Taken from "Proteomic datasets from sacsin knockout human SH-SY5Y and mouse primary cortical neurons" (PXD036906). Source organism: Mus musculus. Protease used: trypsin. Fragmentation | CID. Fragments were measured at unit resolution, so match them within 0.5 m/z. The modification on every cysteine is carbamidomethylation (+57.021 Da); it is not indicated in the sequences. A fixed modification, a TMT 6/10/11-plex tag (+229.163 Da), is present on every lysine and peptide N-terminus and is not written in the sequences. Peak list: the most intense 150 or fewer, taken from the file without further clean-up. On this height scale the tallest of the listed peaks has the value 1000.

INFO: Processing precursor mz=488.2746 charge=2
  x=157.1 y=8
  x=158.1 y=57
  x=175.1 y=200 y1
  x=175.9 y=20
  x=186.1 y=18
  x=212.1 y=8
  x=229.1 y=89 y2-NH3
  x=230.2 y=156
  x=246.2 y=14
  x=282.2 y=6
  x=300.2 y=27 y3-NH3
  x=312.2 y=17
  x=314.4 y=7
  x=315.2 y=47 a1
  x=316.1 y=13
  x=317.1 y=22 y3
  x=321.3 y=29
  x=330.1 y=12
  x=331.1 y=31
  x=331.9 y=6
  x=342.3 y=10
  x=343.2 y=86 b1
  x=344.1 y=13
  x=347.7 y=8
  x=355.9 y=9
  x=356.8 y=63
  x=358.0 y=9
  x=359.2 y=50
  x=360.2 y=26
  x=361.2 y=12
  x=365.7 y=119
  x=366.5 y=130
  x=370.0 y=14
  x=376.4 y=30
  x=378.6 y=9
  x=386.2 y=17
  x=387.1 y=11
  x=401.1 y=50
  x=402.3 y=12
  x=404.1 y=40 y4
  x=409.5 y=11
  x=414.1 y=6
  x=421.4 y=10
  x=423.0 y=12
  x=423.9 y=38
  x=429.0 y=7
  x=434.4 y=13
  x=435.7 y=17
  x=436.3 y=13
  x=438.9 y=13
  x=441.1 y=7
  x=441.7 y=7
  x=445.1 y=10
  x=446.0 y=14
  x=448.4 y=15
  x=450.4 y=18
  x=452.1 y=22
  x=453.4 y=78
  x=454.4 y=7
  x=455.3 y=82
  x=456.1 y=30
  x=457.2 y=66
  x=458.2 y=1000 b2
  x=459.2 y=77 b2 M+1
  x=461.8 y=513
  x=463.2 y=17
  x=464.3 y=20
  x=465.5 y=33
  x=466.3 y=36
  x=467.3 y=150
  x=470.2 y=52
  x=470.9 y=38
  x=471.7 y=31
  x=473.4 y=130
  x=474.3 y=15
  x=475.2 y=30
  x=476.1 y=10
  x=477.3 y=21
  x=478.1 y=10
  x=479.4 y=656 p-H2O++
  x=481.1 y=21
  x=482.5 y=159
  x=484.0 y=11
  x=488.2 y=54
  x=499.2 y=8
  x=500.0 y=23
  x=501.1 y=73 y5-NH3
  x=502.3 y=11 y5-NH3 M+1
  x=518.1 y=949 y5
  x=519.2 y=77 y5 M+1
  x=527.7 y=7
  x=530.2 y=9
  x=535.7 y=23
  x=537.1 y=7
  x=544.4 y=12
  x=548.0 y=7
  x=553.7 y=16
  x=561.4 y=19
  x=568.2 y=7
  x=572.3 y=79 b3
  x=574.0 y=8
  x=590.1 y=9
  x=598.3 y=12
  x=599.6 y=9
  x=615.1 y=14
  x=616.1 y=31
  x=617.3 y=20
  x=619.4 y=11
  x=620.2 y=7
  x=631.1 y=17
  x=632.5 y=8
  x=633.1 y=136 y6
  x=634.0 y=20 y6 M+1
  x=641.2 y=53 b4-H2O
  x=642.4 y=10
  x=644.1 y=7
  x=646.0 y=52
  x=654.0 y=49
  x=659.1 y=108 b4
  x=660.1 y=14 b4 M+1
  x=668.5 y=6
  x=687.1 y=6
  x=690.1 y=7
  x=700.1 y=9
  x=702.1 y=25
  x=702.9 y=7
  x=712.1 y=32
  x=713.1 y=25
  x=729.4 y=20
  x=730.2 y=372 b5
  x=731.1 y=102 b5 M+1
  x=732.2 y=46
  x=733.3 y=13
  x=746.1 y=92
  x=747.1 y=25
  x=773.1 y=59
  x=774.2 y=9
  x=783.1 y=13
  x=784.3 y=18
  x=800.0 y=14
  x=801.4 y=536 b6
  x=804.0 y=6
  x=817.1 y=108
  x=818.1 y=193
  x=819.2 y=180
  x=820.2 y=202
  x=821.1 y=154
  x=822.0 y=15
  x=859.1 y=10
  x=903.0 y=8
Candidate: LDNSAAR (0.99)
Calculated mass: 974.5348 Da
Bond coverage: 6 of 6
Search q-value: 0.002
Neutral mass: 974.535 Da
Residues the ladder does not order: none